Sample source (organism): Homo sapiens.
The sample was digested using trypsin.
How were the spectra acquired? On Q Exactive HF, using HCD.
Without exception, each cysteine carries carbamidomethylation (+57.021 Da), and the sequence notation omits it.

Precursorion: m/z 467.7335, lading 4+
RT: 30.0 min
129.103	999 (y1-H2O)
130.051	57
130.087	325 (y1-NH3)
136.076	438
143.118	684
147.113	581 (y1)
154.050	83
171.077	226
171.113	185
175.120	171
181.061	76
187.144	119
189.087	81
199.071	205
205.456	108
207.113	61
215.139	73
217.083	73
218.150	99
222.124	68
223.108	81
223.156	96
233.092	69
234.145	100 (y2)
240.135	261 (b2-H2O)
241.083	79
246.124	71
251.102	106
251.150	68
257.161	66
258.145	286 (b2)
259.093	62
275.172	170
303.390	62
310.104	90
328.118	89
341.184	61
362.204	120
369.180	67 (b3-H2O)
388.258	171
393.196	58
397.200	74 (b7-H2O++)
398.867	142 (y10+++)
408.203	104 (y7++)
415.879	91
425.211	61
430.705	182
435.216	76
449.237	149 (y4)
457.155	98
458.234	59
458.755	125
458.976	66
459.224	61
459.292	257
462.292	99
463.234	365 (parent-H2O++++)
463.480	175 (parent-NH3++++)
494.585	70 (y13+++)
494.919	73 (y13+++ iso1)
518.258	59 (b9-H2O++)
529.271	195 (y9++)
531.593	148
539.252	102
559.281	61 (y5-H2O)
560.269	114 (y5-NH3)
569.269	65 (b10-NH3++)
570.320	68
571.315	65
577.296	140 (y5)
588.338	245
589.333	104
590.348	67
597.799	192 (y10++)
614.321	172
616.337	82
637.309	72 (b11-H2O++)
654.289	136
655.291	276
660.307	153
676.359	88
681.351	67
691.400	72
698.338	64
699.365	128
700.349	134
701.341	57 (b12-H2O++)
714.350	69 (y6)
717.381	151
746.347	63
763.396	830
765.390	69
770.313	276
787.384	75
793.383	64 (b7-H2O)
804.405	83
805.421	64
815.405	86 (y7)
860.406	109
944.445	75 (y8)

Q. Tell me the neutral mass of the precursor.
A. It is 1866.905 Da, since (m/z − 1.00728) × 4 gives that value.

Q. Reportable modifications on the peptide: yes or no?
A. No modifications to list.

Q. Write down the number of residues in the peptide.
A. Residues: 16.

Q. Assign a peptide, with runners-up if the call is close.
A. EKESTVHIETHQNTSK [very strong, 99%]

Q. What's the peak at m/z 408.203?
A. m/z 408.203 is due to y7++, that is, the last 7 residues (THQNTSK), charge 2+.

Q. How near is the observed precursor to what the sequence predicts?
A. The error is -1.2 ppm, given a calculated m/z of 467.7341.

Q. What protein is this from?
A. Ribosome quality control complex subunit NEMF (NEMF, O60524), residues 845 to 860.